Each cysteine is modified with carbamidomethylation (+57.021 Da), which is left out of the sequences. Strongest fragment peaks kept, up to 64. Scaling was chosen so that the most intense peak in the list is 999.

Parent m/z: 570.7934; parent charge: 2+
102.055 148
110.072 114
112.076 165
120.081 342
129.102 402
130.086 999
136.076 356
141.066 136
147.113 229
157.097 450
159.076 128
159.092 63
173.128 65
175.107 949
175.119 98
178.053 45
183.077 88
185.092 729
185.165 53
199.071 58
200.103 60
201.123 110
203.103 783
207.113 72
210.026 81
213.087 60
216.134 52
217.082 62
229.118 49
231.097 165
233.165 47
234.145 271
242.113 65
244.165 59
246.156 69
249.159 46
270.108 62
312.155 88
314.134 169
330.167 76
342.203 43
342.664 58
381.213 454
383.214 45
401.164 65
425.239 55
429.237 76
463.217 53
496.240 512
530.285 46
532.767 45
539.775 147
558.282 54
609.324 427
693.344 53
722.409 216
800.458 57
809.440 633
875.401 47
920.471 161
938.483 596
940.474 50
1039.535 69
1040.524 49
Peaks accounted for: 147.113 is y1, 234.145 is y2, 381.213 is y3, 496.240 is y4, 609.324 is y5, 722.409 is y6, 809.440 is y7, 938.483 is y8, 1039.535 is y9, 203.103 is b2, 129.102 is y1-H2O, 130.086 is y1-NH3, 216.134 is y2-H2O, 920.471 is y8-H2O, 185.092 is b2-H2O, 314.134 is b3-H2O, 401.164 is b4-H2O, 175.107 is a2, 173.128 is int SL-CO, 199.071 is int ES-H2O, 201.123 is int SL, 213.087 is int TE-H2O, 217.082 is int ES, 229.118 is int ID, 231.097 is int TE, 312.155 is int ESL-H2O, 330.167 is int ESL, 342.203 is int LID, 429.237 is int SLID, 463.217 is int IDFS, 102.055 is Imm-E, 120.081 is Imm-F
Proposed peptides: {"TTESLIDFSK": 0.99}
Molecular formula: C50H81N11O19
Calculated mass: 1139.5710 Da
Explained intensity: 75%
Species: Felis catus
Precursor neutral mass: 1139.572 Da
Residues the ladder does not order: none

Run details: The origin of the sample is Felis catus. enzyme=trypsin. Which instrument and fragmentation? Q Exactive and HCD.